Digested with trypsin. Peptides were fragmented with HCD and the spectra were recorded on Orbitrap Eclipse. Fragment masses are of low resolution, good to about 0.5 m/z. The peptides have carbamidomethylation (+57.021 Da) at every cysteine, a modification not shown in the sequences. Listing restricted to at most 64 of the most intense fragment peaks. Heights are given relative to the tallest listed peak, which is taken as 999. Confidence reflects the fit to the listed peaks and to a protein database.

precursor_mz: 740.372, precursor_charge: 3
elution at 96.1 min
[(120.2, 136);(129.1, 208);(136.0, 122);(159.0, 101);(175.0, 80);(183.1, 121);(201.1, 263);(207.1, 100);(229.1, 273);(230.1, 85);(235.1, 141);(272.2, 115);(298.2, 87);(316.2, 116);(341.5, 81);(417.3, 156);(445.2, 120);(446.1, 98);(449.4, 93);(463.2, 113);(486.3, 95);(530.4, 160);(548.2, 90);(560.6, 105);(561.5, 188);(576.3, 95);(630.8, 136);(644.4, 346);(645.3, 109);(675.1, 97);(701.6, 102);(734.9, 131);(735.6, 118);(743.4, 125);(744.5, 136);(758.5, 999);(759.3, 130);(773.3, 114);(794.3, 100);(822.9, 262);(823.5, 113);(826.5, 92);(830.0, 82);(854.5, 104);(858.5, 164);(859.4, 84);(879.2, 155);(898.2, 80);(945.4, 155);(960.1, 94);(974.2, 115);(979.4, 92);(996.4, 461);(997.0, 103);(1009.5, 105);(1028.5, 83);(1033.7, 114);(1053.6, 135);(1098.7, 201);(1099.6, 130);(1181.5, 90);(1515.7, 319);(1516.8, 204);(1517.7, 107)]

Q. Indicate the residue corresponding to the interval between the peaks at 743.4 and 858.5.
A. The gap amounts to 115.1; the matching residue is aspartate (D) at residue mass 115.0.

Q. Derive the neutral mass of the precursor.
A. The neutral mass is 2218.094 Da, from (m/z − 1.00728) × 3.

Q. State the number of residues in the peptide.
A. It contains 19 residues.

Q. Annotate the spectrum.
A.
ion	m/z
y1	175.0
y3	417.3
y4	530.4
y5	644.4
y6	743.4
y7	858.5
y8	945.4
y13	1515.7
y13^2	758.5
y14^2	822.9
y15^2	879.2
y17^2	996.4
y18^2	1053.6
b2	229.1
b3	316.2
b4	463.2
b5	576.3
b3-18	298.2
b4-18	445.2
b9-18	1009.5
a2	201.1
y5 iso1	645.3
y7 iso1	859.4
y13 iso1	1516.8

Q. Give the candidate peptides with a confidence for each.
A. LDSFIKPPECSSDVNLELR
Certainty: confident, 99%
Other contenders: none close

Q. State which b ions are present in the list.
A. b2, b3, b4 and b5.

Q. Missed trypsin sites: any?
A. Count: 0.

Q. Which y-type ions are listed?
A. y1, y3, y4, y5, y6, y7, y8, y13, y14, y15, y17 and y18.

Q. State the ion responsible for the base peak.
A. The ion y13^2 gives the peak at m/z 758.5; it corresponds to the last 13 residues (PPECSSDVNLELR), charge 2+.